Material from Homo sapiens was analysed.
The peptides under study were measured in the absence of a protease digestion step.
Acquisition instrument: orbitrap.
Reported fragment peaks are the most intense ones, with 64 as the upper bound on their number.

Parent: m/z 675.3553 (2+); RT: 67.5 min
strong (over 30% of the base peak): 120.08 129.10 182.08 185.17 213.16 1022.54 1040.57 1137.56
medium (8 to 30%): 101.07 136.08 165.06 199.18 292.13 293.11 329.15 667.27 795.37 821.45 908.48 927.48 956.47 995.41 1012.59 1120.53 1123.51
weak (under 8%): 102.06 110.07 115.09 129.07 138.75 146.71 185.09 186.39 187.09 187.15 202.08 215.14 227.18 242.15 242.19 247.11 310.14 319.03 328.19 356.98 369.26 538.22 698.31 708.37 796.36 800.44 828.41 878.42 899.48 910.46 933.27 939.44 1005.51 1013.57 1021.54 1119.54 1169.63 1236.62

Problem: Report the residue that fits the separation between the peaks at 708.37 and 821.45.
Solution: Here the gap is 113.08, a match for leucine or isoleucine (L/I) with its residue mass of 113.08.

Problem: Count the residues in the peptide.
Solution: Residues: 11.

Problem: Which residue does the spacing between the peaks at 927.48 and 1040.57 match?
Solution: With a residue mass of 113.08, leucine or isoleucine (L/I) matches the gap of 113.09.

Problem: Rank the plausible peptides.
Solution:
* LVDNSIRELQY: good, 90%

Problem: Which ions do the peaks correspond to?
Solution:
  101.07 imm. Q
  102.06 imm. E
  136.08 imm. Y
  182.08 y1
  185.17 a2
  202.08 int NS
  213.16 b2
  242.15 int LQ
  292.13 y2-H2O
  293.11 y2-NH3
  310.14 y2
  328.19 b3
  329.15 int VDN
  708.37 y5
  821.45 y6
  908.48 y7
  910.46 b8-NH3
  927.48 b8
  1005.51 y8-NH3
  1012.59 a9
  1022.54 y8
  1040.57 b9
  1119.54 y9-H2O
  1120.53 y9-NH3
  1137.56 y9
  1236.62 y10

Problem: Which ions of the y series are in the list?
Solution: y1, y2, y5, y6, y7, y8, y9 and y10.

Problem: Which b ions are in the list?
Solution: b2, b3, b8 and b9.

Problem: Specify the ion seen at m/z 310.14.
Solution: The signal at m/z 310.14 corresponds to y2, namely the last 2 residues (QY), charge 1+.

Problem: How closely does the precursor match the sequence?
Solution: The calculated value is m/z 675.3566, and the resulting error is -1.9 ppm.